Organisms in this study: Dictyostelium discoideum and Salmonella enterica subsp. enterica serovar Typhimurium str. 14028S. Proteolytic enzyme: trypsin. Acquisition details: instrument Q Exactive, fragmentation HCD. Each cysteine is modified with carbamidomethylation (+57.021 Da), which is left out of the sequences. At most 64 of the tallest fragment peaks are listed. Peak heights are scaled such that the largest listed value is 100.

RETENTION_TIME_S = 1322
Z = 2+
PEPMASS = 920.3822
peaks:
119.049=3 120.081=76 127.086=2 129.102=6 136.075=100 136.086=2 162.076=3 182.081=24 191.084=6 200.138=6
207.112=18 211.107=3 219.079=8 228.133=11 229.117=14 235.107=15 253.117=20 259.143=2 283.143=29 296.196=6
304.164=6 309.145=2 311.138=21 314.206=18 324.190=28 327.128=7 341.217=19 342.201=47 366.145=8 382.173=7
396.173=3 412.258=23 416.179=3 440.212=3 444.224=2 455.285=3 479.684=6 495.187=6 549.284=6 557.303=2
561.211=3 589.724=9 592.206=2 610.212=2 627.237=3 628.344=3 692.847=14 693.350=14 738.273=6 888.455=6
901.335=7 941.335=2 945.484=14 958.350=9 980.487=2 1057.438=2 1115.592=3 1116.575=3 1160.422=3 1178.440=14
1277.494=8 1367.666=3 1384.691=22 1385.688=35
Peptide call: M[Oxidation]AFEDQYGYGVFYAY
Match confidence: 0.99
Formula: C88H110N16O26S
Share of listed intensity explained: 42%
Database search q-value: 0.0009
Protein match: V-type proton ATPase subunit d (vatD-1, P54641)
Taxon: Dictyostelium discoideum
Specificity: one end was not made by the enzyme
Labelled peaks:
* 136.075 = imm. Y
* 120.081 = imm. F
* 182.081 = y1
* 253.117 = y2
* 235.107 = y2-H2O
* 1178.440 = b10
* 958.350 = b8
* 366.145 = b3
* 219.079 = b2
* 901.335 = b7
* 382.173 = internal-FYA
* 738.273 = b6
* 495.187 = b4
* 191.084 = a2
* 304.164 = internal-GVF
* 416.179 = y3
* 1160.422 = b10-H2O
* 941.335 = b8-NH3
* 592.206 = b5-H2O
* 610.212 = b5